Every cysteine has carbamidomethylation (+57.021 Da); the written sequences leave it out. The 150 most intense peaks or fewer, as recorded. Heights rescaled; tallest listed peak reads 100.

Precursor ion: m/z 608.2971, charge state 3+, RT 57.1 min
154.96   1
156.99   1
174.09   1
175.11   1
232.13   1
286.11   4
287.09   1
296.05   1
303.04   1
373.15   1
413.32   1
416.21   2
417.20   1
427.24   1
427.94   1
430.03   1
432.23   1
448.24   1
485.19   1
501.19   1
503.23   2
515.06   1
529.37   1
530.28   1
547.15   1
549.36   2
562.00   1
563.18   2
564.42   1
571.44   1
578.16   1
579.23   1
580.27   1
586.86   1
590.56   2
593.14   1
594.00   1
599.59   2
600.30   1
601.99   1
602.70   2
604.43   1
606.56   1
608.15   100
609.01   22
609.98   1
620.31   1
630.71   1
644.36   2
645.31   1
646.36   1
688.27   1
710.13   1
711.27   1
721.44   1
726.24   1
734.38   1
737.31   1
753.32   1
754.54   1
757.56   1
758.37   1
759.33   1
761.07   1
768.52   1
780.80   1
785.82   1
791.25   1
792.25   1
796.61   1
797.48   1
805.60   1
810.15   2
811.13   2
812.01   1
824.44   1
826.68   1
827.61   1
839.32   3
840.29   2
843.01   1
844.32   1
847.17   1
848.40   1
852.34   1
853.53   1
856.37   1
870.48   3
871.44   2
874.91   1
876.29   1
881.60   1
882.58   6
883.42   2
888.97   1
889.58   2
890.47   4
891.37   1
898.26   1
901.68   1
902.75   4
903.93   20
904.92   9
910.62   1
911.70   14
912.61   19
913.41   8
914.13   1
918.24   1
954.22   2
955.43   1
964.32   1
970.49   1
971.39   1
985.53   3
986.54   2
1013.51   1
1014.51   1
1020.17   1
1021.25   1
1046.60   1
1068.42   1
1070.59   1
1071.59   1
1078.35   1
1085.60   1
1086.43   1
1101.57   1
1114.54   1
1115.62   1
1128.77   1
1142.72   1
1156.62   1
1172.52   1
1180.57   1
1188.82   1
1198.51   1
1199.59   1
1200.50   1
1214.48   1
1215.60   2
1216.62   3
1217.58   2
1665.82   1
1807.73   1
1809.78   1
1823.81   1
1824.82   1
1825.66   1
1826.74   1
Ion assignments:
| m/z | ion |
|---|---|
| 232.13 | y2 |
| 448.24 | y4 |
| 563.18 | y5 |
| 726.24 | y6 |
| 432.23 | z4 |
| 547.15 | z5 |
| 710.13 | z6 |
| 839.32 | z7 |
| 954.22 | z8 |
| 1180.57 | z10 |
| 286.11 | b2 |
| 427.24 | b7++ |
| 688.27 | b11++ |
| 174.09 | c1 |
| 303.04 | c2 |
| 416.21 | c3 |
| 529.37 | c4 |
| 644.36 | c5 |
| 757.56 | c6 |
| 870.48 | c7 |
| 985.53 | c8 |
| 1114.54 | c9 |
| 1665.82 | c14 |
Leading candidate: REILDLIDEYDSEGR 99%
Theoretical neutral mass: 1821.8745 Da
Precursor error: -2.7 ppm
Explained intensity: 10%
Bonds covered: 13 of 14
Protein's organism: Saccharomyces cerevisiae

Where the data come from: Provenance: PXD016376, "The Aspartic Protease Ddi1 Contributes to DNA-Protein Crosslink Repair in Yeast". Organism of origin: Saccharomyces cerevisiae. The study asks whether the conserved aspartic protease Ddi1 helps repair DNA-protein crosslinks in budding yeast. Chromatin from yeast lacking WSS1 and DDI1, complemented with either wild-type DDI1 or the protease-dead ddi1-D220A and treated with hydroxyurea, was compared by SILAC proteomics. Sample details: material: chromatin fraction. Digestion enzyme: trypsin. Data were collected with EThcD fragmentation on Orbitrap Fusion. Fragment masses are of low resolution, good to about 0.5 m/z.